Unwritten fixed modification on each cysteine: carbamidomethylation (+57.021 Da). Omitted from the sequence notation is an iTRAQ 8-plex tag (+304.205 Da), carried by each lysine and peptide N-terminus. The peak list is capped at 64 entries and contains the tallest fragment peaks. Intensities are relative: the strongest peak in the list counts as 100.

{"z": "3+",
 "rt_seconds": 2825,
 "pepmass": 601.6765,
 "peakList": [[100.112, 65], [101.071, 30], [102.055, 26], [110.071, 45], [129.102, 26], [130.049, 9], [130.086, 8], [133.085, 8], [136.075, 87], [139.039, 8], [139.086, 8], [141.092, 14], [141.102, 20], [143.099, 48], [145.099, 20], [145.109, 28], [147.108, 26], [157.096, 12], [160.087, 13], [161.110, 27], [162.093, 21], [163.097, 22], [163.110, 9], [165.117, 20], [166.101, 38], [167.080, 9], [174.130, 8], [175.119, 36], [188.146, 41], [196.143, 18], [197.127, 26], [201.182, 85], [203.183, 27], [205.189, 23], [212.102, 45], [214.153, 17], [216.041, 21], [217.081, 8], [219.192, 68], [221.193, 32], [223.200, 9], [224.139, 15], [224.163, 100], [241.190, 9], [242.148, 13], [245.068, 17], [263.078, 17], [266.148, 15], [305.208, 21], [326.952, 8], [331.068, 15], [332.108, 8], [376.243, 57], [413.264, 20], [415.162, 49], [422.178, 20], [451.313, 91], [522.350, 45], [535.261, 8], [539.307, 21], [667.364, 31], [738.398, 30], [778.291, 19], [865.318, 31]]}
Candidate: AYQALTDDVAK (0.99)
PTMs: only the fixed ones; Formula: C66[13C]14H131N19[15N]2O25; Error: +2.3 ppm; Explained intensity: 24%; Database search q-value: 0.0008; From protein: RE14391p (Sec63, Q9VS57); Measured neutral mass: 1802.008 Da
Labelled peaks:
- y1, 451.31
- Imm-Y, 136.08
- b1, 376.24
- y2, 522.35
- b3, 667.36
- Imm-Q, 101.07
- b4, 738.40
- whole tag, 305.21
- b2, 539.31
- int(TDD), 332.11

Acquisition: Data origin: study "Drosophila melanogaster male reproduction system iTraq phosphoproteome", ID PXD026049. organism=Drosophila melanogaster. Sample details: material: male reproductive system (testis, accessory gland, ejaculatory duct, ejaculatory bulb); extract: TiO2 phosphopeptide enrichment; mixed conditions: Wolbachia wMel-infected and uninfected males, 3 replicates each. Proteins were subjected to digestion with trypsin. Note that the data were acquired on Q Exactive HF with HCD fragmentation.